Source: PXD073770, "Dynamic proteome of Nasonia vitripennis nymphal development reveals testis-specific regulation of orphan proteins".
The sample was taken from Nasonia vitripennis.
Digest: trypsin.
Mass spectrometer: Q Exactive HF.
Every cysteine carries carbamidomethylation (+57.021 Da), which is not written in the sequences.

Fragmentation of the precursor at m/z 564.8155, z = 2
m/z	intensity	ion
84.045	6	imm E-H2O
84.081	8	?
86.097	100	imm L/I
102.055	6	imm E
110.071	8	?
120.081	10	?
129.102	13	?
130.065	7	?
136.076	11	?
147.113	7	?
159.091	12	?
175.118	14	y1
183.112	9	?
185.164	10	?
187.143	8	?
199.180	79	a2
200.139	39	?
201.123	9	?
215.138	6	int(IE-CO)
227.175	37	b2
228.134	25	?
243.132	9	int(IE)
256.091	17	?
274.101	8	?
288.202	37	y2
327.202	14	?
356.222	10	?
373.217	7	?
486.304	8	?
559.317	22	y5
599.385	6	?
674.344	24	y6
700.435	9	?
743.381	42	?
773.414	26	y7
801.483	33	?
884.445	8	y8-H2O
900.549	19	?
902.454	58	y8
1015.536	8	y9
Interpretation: IIEVDGVDLR
Confidence: almost certain
Mods: none
Further peaks fit a co-eluting peptide: NLVTTIIPTR (2+, m/z 564.34): b2 228.134, b3 327.202, y3 373.217, y4 486.304, y5 599.385, y6 700.435, y7 801.483, y8 900.549